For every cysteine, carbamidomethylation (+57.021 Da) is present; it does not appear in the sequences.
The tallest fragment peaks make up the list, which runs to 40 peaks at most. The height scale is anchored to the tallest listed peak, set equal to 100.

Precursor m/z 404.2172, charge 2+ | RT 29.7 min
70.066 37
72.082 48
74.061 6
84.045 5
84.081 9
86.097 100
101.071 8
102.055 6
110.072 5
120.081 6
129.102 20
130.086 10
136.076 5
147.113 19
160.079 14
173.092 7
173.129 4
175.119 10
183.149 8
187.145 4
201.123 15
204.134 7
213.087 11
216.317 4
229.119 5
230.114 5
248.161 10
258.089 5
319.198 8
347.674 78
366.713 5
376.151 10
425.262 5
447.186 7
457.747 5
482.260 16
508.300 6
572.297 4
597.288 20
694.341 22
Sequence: LPDYATK (very strong)
Mods: none
Molecular formula: C37H58N8O12
Matched intensity: 70%
Bond coverage: 6 of 6
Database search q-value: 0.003
From protein: ATP-citrate synthase (Esi_0175_0014, D7FN48)
Taxon: Ectocarpus siliculosus
Order taken from the database: none
Peak assignments: 86.097 = immonium L/I; 347.674 = y6(2+); 70.066 = immonium P; 694.341 = y6; 129.102 = y1-H2O; 597.288 = y5; 147.113 = y1; 482.260 = y4; 213.087 = internal-PD; 376.151 = internal-PDY; 248.161 = y2; 130.086 = y1-NH3; 84.081 = immonium K-NH3; 183.149 = a2; 319.198 = y3; 447.186 = internal-PDYA; 173.092 = internal-AT; 74.061 = immonium T; 136.076 = immonium Y

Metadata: The sample originates from Ectocarpus siliculosus. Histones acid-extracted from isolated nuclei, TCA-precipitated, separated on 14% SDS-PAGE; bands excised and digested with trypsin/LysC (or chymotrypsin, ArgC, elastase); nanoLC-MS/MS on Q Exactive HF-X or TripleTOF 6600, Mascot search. Conditions of this sample: strain: Ec32; material: histones from isolated nuclei; extract: acid-extracted histones, SDS-PAGE gel band, protease digest. Proteins were cut into peptides with trypsin. The spectra come from Q Exactive HF-X, and fragmentation was by HCD.